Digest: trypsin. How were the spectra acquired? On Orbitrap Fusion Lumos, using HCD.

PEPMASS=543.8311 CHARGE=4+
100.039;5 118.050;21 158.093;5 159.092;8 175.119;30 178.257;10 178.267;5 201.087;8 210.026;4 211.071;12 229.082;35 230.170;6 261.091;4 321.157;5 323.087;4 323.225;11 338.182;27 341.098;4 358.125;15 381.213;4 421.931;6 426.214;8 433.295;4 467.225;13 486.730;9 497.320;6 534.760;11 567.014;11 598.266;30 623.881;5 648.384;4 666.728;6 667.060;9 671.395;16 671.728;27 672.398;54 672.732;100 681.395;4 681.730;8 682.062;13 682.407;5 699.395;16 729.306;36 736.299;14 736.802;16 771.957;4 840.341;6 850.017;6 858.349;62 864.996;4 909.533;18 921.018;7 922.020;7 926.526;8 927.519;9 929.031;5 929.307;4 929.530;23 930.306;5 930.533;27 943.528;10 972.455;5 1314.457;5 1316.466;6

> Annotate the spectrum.
y1+ +R 175.119; y5+ 699.395; y7+ +PI 909.533; b2++ +(+304.21)-QK(+304.21) 433.295; b3++ +Q 497.320; b5+++ +NR 421.931; b9++ 850.017; b9+++ 567.014; b11+++ +WI 666.728; y1-NH3+ 158.093; b5-NH3++ 623.881; Imm-W 159.092; b11+++ iso1 667.060

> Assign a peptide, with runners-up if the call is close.
(+304.21)-QK(+304.21)QNRPIPQWIR - 99%

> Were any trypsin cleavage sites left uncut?
The missed-cleavage count is 1, with no cut after K2.

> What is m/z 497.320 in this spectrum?
The ion b3++ accounts for m/z 497.320: the first 3 residues (QKQ), charge 2+.

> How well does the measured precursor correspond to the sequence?
A theoretical m/z of 543.8307 puts the error at +0.7 ppm.